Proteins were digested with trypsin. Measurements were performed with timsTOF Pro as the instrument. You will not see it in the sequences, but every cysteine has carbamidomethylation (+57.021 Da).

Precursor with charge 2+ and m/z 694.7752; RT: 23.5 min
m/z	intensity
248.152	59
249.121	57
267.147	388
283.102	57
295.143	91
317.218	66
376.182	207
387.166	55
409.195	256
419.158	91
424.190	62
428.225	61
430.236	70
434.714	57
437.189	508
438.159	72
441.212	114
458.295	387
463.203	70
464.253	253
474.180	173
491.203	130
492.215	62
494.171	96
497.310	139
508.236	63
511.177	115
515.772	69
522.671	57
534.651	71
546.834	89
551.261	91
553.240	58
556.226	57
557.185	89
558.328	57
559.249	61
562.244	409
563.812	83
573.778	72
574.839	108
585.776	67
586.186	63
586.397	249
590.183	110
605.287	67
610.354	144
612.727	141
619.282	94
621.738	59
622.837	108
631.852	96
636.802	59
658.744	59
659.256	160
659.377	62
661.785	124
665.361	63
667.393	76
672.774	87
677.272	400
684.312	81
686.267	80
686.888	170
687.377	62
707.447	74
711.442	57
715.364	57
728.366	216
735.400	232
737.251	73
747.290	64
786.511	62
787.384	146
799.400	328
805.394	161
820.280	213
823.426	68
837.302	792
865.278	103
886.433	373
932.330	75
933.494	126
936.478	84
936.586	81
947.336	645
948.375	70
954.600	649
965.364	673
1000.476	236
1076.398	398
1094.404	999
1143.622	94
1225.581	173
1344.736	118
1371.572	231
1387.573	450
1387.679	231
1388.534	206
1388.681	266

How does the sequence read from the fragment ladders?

The precursor at m/z 694.7752 with charge 2+ has a neutral mass of 1387.536 Da.

y-ion series, C-terminus onward, starting at 19.018 (water plus a proton):
y(n) 376.182: +357.164 = a gap, not read here
y(n) 491.203: +115.021 = D
y(n) 562.244: +71.041 = A
y(n) 677.272: +115.028 = D
y(n) 837.302: +160.030 = C(+57.02)
y(n) 965.364: +128.062 = Q
y(n) 1094.404: +129.040 = E
Going from the last y ion to the whole peptide (MH+): 294.14 = tentatively F + F

Here is the b series, read from the N-terminus and starting from a proton (1.007):
b2 295.143: +294.136 = tentatively F + F
b3 424.190: +129.047 = E

The steps fix [294.136]EQCDAD[357.164], where a mass stands for residues that they leave open.

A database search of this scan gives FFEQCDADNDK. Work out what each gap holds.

FF weighs 294.137, for the gap of 294.136.
NDK weighs 357.165, for the gap of 357.164.
Its calculated mass is 1387.535 Da, and the precursor gives 1387.536.

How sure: firm
Annotation: 376.182 y3 +NDK, 491.203 y4 +D, 562.244 y5 +A, 677.272 y6 +D, 837.302 y7 +C, 419.158 y7++, 965.364 y8 +Q, 1094.404 y9 +E, 295.143 b2 +FF, 424.190 b3 +E, 474.180 y4-NH3, 659.256 y6-H2O, 820.280 y7-NH3, 1076.398 y9-H2O, 612.727 y10-NH3++, 267.147 a2, 686.267 precursor-NH3++, 1388.534 precursor